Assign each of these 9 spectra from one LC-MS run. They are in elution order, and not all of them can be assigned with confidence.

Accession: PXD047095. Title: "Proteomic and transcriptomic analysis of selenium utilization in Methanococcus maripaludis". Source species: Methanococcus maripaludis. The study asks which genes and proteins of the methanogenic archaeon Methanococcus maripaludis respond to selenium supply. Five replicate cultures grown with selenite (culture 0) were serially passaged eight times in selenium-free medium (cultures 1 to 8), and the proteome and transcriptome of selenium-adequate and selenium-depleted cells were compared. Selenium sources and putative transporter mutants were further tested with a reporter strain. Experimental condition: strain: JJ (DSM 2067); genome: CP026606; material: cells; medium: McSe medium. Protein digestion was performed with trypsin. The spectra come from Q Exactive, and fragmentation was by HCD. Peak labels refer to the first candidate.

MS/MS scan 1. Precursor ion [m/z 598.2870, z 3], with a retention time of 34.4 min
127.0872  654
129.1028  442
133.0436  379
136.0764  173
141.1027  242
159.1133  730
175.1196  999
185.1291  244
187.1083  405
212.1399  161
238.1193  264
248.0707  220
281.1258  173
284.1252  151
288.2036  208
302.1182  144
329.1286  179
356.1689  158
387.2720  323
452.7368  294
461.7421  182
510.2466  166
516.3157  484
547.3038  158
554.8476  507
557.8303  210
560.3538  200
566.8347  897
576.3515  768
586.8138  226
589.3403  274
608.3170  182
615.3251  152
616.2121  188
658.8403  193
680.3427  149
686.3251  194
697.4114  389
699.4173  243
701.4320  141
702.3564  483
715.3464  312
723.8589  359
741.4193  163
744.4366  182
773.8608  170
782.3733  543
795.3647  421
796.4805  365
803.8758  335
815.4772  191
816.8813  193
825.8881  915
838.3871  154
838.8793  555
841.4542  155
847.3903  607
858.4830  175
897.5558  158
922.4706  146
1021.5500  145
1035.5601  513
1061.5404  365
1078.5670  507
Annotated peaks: 175.1196 (y(1)); 288.2036 (y(2)); 387.2720 (y(3)); 516.3157 (y(4)); 744.4366 (y(6)); 858.4830 (y(7)); 1021.5500 (y(8)); 1078.5670 (y(9)); 608.3170 (y(10)^2+); 680.3427 (y(12)^2+); 723.8589 (y(13)^2+); 803.8758 (y(14)^2+); 847.3903 (y(15)^2+); 187.1083 (b(2)); 841.4542 (y(7)-NH3); 1061.5404 (y(9)-NH3); 715.3464 (y(13)-NH3^2+); 795.3647 (y(14)-NH3^2+); 838.3871 (y(15)-H2O^2+); 838.8793 (y(15)-NH3^2+); 329.1286 (b(3)-H2O); 159.1133 (a(2)); 133.0436 (Imm-C(cam)); 136.0764 (Imm-Y)
What it could be:
- VSC(+57.02)SSGHGYNGK(+43.01)EVIR [likely]
Measured neutral mass: 1791.839 Da

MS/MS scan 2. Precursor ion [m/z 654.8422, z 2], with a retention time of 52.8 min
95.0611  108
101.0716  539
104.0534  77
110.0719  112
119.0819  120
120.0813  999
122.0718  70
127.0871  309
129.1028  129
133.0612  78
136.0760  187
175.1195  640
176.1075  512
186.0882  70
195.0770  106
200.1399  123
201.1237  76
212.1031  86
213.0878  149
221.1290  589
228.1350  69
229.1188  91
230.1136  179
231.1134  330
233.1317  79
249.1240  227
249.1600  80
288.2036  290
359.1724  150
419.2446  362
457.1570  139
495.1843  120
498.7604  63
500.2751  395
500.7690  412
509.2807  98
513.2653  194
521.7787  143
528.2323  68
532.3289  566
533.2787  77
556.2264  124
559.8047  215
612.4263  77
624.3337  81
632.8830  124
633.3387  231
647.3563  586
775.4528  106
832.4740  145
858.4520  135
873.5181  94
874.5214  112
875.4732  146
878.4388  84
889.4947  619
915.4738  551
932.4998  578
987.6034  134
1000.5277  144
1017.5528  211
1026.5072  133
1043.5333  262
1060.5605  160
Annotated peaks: nothing assigned
What it could be: no confident match
Measured neutral mass: 1307.670 Da

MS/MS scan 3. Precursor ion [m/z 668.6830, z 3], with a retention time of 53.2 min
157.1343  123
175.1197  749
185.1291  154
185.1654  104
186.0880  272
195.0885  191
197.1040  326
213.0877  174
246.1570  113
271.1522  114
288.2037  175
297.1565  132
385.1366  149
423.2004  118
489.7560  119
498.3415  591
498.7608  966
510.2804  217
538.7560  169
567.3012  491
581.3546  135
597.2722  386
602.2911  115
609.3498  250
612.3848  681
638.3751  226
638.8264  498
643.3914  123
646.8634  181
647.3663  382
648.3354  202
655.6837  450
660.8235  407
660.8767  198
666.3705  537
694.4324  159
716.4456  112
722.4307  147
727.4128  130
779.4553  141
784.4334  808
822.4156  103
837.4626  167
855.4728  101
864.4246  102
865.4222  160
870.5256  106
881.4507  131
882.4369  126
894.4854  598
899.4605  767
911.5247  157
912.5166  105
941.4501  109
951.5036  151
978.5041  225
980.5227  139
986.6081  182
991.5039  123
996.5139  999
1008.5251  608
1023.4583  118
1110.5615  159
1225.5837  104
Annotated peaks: 175.1197 (y(1)); 288.2037 (y(2)); 498.3415 (y(4)); 612.3848 (y(5)); 727.4128 (y(6)); 784.4334 (y(7)); 899.4605 (y(8)); 996.5139 (y(9)); 498.7608 (y(9)^2+); 1110.5615 (y(10)); 1225.5837 (y(11)); 271.1522 (b(2)); 567.3012 (b(5)); 666.3705 (b(6)); 779.4553 (b(7)); 894.4854 (b(8)); 1008.5251 (b(9)); 881.4507 (y(8)-H2O); 882.4369 (y(8)-NH3); 978.5041 (y(9)-H2O); 489.7560 (y(9)-H2O^2+); 991.5039 (b(9)-NH3); 602.2911 (b(11)-NH3^2+); 638.3751 (a(6)); 213.0877 (int(PD)); 297.1565 (int(PAQ)); 385.1366 (int(PDGD))
What it could be:
- (+57.02)-GRPAQVLDNPDGDNPIIR [likely]
Measured neutral mass: 2003.027 Da

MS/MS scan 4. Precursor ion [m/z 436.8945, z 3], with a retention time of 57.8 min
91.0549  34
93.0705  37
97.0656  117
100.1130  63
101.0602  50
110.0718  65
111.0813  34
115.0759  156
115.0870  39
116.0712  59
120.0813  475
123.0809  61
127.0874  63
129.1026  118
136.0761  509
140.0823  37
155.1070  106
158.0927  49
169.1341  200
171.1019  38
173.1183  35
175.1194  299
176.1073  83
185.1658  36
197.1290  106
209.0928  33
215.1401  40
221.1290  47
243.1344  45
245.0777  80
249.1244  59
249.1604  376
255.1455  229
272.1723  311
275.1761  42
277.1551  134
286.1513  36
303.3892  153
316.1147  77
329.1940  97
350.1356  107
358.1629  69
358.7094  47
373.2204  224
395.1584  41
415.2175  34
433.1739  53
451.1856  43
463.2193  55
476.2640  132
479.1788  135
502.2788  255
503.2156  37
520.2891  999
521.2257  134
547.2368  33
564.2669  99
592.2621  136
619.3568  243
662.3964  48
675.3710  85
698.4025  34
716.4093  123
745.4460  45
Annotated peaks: 175.1194 (y(1)); 272.1723 (y(2)); 373.2204 (y(3)); 520.2891 (y(4)); 619.3568 (y(5)); 716.4093 (y(6)); 358.7094 (y(6)^2+); 277.1551 (b(2)); 521.2257 (b(4)); 592.2621 (b(5)); 158.0927 (y(1)-NH3); 255.1455 (y(2)-NH3); 502.2788 (y(4)-H2O); 698.4025 (y(6)-H2O); 503.2156 (b(4)-H2O); 249.1604 (a(2)); 564.2669 (a(5)); 169.1341 (int(PV-CO)); 197.1290 (int(PV)); 215.1401 (int(IE-CO)); 221.1290 (int(FT-CO)); 243.1344 (int(IE)); 245.0777 (int(ED)); 249.1244 (int(FT)); 316.1147 (int(EDA)); 358.1629 (int(IED)); 120.0813 (Imm-F); 136.0761 (Imm-Y)
What it could be:
- YIEDAPVFTPR selected as M+1 [confident]
Modified residues: none
Calculated monoisotopic mass: 1306.6558 Da
Measured neutral mass: 1307.662 Da (M+1 peak)

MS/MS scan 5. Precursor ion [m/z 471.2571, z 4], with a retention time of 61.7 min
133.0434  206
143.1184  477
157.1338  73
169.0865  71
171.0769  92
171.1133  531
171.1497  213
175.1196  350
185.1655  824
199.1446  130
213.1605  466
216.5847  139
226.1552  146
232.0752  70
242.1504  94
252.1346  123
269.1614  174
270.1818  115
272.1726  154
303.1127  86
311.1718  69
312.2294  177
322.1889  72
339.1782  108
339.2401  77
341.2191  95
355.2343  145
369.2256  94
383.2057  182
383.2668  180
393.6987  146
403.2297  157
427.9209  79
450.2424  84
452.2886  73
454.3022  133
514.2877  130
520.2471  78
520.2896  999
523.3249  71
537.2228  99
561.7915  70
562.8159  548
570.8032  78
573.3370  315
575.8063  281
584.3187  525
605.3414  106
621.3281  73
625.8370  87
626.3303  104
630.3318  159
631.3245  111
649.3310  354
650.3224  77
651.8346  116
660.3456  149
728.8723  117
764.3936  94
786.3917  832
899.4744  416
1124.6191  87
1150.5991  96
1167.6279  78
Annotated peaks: 175.1196 (y(1)); 322.1889 (y(2)); 520.2896 (y(4)); 649.3310 (y(5)); 786.3917 (y(6)); 393.6987 (y(6)^2+); 899.4744 (y(7)); 450.2424 (y(7)^2+); 1167.6279 (y(9)); 584.3187 (y(9)^2+); 213.1605 (b(2)); 312.2294 (b(3)); 383.2668 (b(4)); 454.3022 (b(5)); 252.1346 (y(4)-NH3^2+); 631.3245 (y(5)-H2O); 1150.5991 (y(9)-NH3); 575.8063 (y(9)-NH3^2+); 625.8370 (y(10)-H2O^2+); 626.3303 (y(10)-NH3^2+); 185.1655 (a(2)); 143.1184 (int(VA-CO)); 171.1133 (int(VA)); 171.1497 (int(VV-CO)); 199.1446 (int(VV)); 232.0752 (int(AC(+57.02))); 242.1504 (int(VAA)); 269.1614 (int(PK(+43.01))); 270.1818 (int(VVA)); 303.1127 (int(AAC(+57.02))); 341.2191 (int(VVAA)); 133.0434 (Imm-C(cam))
What it could be:
- IVVAAC(+57.02)TPK(+43.01)IHEPTFR [likely]
Measured neutral mass: 1880.999 Da

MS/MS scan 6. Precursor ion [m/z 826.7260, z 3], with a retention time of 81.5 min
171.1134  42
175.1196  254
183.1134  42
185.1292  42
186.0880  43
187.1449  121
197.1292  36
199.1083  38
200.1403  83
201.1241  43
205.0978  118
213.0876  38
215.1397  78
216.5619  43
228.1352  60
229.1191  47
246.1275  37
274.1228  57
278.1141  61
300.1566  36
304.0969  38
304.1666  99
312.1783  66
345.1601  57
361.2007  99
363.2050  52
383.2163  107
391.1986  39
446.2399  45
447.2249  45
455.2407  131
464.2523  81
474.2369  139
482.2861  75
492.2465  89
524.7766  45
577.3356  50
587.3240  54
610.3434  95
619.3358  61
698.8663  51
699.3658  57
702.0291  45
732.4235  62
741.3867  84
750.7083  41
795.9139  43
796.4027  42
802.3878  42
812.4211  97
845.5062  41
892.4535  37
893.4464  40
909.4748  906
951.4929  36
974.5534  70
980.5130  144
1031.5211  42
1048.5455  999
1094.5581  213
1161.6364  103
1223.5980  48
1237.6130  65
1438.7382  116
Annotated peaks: 175.1196 (y(1)); 312.1783 (y(2)); 383.2163 (y(3)); 482.2861 (y(4)); 610.3434 (y(5)); 741.3867 (y(6)); 812.4211 (y(7)); 909.4748 (y(8)); 455.2407 (y(8)^2+); 980.5130 (y(9)); 1094.5581 (y(10)); 1223.5980 (y(11)); 205.0978 (b(2)); 304.1666 (b(3)); 447.2249 (b(4)); 892.4535 (y(8)-NH3); 171.1134 (int(AV)); 185.1292 (int(IA)); 186.0880 (int(NA)); 200.1403 (int(QV-CO)); 228.1352 (int(QV)); 246.1275 (int(C(+57.02)I-CO)); 274.1228 (int(C(+57.02)I)); 300.1566 (int(GVE(+14.02))); 304.0969 (int(E(+14.02)C(+57.02))); 345.1601 (int(C(+57.02)IA))
What it could be:
- FGVE(+14.02)C(+57.02)IAVDSYENAPAMQVAHR [likely]
- FGVEC(+57.02)IAVDSYE(+14.02)NAPAMQVAHR [unlikely]
Measured neutral mass: 2477.156 Da

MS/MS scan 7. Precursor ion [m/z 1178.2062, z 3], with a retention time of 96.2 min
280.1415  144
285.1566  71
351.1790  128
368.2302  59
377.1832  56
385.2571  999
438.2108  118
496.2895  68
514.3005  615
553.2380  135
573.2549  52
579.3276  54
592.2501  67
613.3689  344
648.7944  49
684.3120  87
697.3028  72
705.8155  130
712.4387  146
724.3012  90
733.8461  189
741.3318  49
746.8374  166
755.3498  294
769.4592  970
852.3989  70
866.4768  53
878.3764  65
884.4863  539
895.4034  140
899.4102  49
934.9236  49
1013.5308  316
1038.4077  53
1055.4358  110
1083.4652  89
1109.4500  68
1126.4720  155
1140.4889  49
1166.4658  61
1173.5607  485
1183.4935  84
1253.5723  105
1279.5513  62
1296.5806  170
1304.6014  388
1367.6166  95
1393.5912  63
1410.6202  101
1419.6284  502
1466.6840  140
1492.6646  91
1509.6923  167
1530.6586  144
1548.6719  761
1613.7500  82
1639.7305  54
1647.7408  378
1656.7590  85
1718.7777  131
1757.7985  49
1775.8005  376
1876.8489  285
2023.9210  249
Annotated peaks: 385.2571 (y(3)); 514.3005 (y(4)); 613.3689 (y(5)); 712.4387 (y(6)); 769.4592 (y(7)); 280.1415 (b(3)); 351.1790 (b(4)); 438.2108 (b(5)); 553.2380 (b(6)); 724.3012 (b(8)); 852.3989 (b(9)); 1083.4652 (b(11)); 1140.4889 (b(12)); 1253.5723 (b(13)); 1367.6166 (b(14)); 684.3120 (b(14)^2+); 1466.6840 (b(15)); 733.8461 (b(15)^2+); 1613.7500 (b(16)); 368.2302 (y(3)-NH3); 496.2895 (y(4)-H2O); 866.4768 (y(8)-NH3); 592.2501 (b(7)-H2O); 285.1566 (int(GLN))
What it could be:
- AAHASN(+0.98)GNKC(+57.02)AGLNVFTGEVEDMC(+57.02)DNGVVEPLR [probable]
Modified residues: deamidation on N6, carbamidomethylation on C10 and carbamidomethylation on C24
Calculated monoisotopic mass: 3531.5817 Da
Precursor error: +4.3 ppm
Measured neutral mass: 3531.597 Da

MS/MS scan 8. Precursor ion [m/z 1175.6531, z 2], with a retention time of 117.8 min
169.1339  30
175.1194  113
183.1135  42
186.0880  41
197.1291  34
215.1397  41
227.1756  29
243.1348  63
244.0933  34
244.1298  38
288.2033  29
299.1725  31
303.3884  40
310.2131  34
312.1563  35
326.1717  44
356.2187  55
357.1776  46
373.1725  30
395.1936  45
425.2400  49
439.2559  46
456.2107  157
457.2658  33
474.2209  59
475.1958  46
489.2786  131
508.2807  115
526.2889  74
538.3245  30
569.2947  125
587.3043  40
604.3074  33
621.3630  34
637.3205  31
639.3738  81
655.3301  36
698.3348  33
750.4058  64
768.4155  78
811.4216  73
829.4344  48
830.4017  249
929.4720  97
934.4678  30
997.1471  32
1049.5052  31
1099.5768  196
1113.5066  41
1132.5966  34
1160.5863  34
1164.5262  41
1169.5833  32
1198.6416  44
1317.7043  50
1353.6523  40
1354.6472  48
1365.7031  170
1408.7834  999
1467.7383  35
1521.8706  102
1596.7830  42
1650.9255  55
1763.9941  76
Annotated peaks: 175.1194 (y(1)); 489.2786 (y(4)); 604.3074 (y(5)); 830.4017 (y(7)); 929.4720 (y(8)); 1099.5768 (y(10)); 1198.6416 (y(11)); 1408.7834 (y(13)); 1521.8706 (y(14)); 1763.9941 (y(16)); 244.1298 (b(2)); 373.1725 (b(3)); 474.2209 (b(4)); 587.3043 (b(5)); 829.4344 (b(7)); 456.2107 (b(4)-H2O); 569.2947 (b(5)-H2O); 811.4216 (b(7)-H2O); 169.1339 (int(VP-CO)); 197.1291 (int(VP)); 215.1397 (int(TI)); 227.1756 (int(IL)); 243.1348 (int(IE)); 310.2131 (int(PIV)); 326.1717 (int(VPE)); 356.2187 (int(ILE)); 439.2559 (int(IVPE)); 457.2658 (int(IETI))
What it could be:
- (+43.01)-SIETILEIPIVGIVPEDTNVR [probable]
Modified residues: carbamylation on the N-terminus
Calculated monoisotopic mass: 2349.2791 Da
Precursor error: +5.3 ppm
Measured neutral mass: 2349.292 Da

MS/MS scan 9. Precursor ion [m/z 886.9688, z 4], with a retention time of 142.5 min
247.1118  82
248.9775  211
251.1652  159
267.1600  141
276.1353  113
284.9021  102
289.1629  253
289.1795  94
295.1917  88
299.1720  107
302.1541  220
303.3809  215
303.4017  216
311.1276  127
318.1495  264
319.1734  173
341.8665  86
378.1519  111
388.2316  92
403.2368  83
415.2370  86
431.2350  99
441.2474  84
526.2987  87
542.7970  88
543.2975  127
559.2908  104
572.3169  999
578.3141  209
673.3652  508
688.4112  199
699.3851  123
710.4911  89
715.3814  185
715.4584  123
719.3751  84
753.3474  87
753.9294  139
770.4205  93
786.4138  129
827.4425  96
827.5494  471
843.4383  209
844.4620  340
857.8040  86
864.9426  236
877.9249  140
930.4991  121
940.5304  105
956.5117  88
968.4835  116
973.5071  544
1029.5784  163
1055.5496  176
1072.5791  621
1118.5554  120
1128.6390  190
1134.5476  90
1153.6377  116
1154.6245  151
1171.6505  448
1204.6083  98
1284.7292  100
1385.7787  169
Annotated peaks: 289.1629 (y(3)); 388.2316 (y(4)); 572.3169 (y(6)); 673.3652 (y(7)); 844.4620 (y(8)); 973.5071 (y(9)); 1072.5791 (y(10)); 1171.6505 (y(11)); 1284.7292 (y(12)); 1385.7787 (y(13)); 318.1495 (b(3)); 431.2350 (b(4)); 559.2908 (b(6)); 715.3814 (b(8)); 786.4138 (b(9)); 843.4383 (b(10)); 827.4425 (y(8)-NH3); 1055.5496 (y(10)-NH3); 1153.6377 (y(11)-H2O); 1154.6245 (y(11)-NH3); 403.2368 (a(4)); 247.1118 (int(M(+15.99)V)); 299.1720 (int(GIQ))
What it could be:
- AM(+15.99)VIGAGVAGIQAALDLGDAGYETIVVEK(+43.01)TPSVGGR [possible]
Measured neutral mass: 3543.846 Da